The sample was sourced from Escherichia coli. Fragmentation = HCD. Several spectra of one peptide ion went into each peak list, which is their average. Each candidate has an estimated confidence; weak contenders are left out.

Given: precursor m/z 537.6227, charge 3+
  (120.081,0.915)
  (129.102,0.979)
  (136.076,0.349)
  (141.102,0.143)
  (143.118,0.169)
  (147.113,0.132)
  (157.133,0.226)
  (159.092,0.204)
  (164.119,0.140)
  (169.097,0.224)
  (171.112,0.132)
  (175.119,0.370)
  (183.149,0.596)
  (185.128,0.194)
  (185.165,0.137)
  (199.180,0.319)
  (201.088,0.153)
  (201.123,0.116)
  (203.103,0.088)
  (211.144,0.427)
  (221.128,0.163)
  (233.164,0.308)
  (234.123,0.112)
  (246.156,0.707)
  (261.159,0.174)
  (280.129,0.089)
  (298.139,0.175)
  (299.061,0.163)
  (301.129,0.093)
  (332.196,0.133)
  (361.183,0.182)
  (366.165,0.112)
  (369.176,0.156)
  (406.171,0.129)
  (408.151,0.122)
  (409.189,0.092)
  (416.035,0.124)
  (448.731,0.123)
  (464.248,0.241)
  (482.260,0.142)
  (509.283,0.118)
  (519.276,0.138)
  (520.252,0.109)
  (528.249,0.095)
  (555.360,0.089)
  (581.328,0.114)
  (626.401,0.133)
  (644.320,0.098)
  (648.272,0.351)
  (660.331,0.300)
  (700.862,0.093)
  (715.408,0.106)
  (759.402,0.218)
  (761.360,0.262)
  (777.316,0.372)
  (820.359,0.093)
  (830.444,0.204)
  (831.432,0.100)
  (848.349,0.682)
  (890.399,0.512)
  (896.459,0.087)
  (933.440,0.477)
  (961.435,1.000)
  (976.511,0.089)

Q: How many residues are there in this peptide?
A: Residue count: 14.

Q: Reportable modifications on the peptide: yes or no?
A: Yes. On the peptide: deamidation on N12.

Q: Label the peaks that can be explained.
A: {"136.076": "imm(Y)", "175.119": "y1", "183.149": "a2", "211.144": "b2", "246.156": "y2", "361.183": "y3", "448.731": "y8++", "644.320": "y11++", "660.331": "y6", "700.862": "y12++", "715.408": "b6", "759.402": "y7", "896.459": "y8"}

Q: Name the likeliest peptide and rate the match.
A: PLILDYHVALDN[+0.9840]AR
Probability: 99%